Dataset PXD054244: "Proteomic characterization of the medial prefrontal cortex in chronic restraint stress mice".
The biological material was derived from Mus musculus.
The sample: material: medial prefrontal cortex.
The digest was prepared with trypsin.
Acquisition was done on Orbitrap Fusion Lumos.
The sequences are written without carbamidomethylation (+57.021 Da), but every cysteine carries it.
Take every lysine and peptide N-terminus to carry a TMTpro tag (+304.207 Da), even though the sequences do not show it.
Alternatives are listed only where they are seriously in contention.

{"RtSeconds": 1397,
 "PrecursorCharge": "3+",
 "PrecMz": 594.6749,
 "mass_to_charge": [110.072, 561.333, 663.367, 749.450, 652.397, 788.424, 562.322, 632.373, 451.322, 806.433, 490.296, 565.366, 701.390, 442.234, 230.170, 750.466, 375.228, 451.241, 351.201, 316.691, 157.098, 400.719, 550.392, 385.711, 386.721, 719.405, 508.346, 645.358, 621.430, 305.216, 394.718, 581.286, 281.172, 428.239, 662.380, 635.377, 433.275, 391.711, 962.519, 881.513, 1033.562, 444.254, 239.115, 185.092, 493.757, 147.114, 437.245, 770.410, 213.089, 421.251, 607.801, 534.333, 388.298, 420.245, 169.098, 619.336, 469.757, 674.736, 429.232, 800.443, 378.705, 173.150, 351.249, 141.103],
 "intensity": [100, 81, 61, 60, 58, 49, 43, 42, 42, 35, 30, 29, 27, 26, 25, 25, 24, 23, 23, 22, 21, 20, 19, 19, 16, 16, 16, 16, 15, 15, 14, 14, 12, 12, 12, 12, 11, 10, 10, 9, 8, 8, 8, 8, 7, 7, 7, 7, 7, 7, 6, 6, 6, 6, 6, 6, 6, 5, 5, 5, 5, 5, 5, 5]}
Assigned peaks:
451.322: y1 +K
508.346: y2 +G
565.366: y3 +G
652.397: y4 +S
749.450: y5 +P
375.228: y5^2+
490.296: b3 +GGA
561.333: b4 +A
632.373: b5 +A
719.405: b6 +S
806.433: b7 +S
962.519: b9 +VG
1033.562: b10 +A
635.377: y4-NH3
701.390: b6-H2O
788.424: b7-H2O
141.103: int. AP-CO
157.098: int. VG
169.098: int. AP
185.092: int. PS
305.216: whole tag
Best candidate: GGAAASSVGAPSGGK
Estimated probability: 99%
Other possibilities: none
Theoretical neutral mass: 1780.9929 Da
Error: +5.6 ppm
Matched intensity: 47%
Backbone bonds with an ion: 11 of 14
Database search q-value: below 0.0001
Source protein: Atrophin-1 (Atn1, O35126)
Location: 239-253
Taxon: Mus musculus
Precursor neutral mass: 1781.003 Da
Residues the ladder does not order: G1-A3, V8-G9